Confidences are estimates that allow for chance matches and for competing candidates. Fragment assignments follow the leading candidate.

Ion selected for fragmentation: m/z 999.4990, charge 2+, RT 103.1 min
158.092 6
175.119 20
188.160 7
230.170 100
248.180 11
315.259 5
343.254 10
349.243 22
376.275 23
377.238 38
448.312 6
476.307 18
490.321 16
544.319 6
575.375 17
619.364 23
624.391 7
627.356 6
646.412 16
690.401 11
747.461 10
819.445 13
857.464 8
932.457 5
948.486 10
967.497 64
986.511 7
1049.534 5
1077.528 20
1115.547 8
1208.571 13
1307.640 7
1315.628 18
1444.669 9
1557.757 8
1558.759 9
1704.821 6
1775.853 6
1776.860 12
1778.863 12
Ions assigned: y_1 at 175.119, y_4 at 544.319, b_1 at 377.238, b_2 at 490.321, b_3 at 619.364, b_4 at 690.401, b_5 at 819.445, b_6 at 948.486, b_7 at 1077.528, b_8 at 1208.571, b_9 at 1307.640, y_1-NH3 at 158.092, y_5-CH4SO at 627.356, y_7-CH4SO at 857.464, y_8-CH4SO at 986.511, y_9-CH4SO at 1115.547, y_11-CH4SO at 1315.628, y_12-CH4SO at 1444.669, y_13-CH4SO at 1557.757, a_1 at 349.243, a_7 at 1049.534, precursor-CH4SO(2+) at 967.497, intact tag at 230.170, y_13-CH4SO M+1 at 1558.759
Proposed sequence: [+229.1629]-FLEAEEEMVM[+15.9949]LQQR
ID confidence: 99%
Also possible: -
PTMs: a TMT 6/10/11-plex tag on the N-terminus and oxidation on M10
Chemical formula: C83[13C]4H141N20[15N]O28S2
Calculated monoisotopic mass: 1996.9801 Da
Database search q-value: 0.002
From protein: Limpet, isoform K (Lmpt, Q7KUQ6)
Precursor neutral mass: 1996.983 Da
Order not fixed by the main ion series: L11-Q13

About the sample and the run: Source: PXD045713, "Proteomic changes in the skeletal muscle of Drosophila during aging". Origin (species): Drosophila melanogaster. The sample: run type: fraction series; strain: w1118; material: thorax (skeletal muscle), male; mixed conditions: age 1 week and 8 weeks; fraction: 12. The enzyme used for digestion was trypsin. The instrument was Orbitrap Fusion, and the fragmentation method was HCD.